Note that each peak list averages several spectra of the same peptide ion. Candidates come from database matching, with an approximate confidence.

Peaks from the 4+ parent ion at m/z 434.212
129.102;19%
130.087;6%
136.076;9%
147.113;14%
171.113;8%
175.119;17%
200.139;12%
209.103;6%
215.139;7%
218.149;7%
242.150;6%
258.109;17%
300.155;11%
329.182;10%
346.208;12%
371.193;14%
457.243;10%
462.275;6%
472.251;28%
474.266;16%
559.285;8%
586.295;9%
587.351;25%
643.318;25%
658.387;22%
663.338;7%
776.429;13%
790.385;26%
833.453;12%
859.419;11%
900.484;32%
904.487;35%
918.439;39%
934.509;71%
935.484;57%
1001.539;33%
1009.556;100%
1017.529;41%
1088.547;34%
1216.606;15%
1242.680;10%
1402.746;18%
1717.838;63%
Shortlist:
* LGEAM[Oxidation]QAVQFGNPAER, almost certain, 99%
Modified residues: oxidation on M5
Molecular formula: C73H116N22O25S
Theoretical neutral mass: 1732.8203 Da
Source protein: Lactaldehyde dehydrogenase (aldA, P25553)
Protein's organism: Escherichia coli
Annotation:
129.102;19% (?)
130.087;6% (?)
136.076;9% (?)
147.113;14% (?)
171.113;8% (b2+)
175.119;17% (y1+)
200.139;12% (?)
209.103;6% (?)
215.139;7% (?)
218.149;7% (?)
242.150;6% (?)
258.109;17% (int GEA)
300.155;11% (b3+)
329.182;10% (?)
346.208;12% (?)
371.193;14% (b4+)
457.243;10% (?)
462.275;6% (?)
472.251;28% (y4+)
474.266;16% (?)
559.285;8% (?)
586.295;9% (y5+)
587.351;25% (?)
643.318;25% (y6+)
658.387;22% (?)
663.338;7% (?)
776.429;13% (?)
790.385;26% (y7+)
833.453;12% (?)
859.419;11% (?)
900.484;32% (?)
904.487;35% (?)
918.439;39% (y8+)
934.509;71% (?)
935.484;57% (?)
1001.539;33% (?)
1009.556;100% (?)
1017.529;41% (?)
1088.547;34% (y10+)
1216.606;15% (y11+)
1242.680;10% (?)
1402.746;18% (?)
1717.838;63% (?)

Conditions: Species of origin: Escherichia coli. Precursors were fragmented using HCD.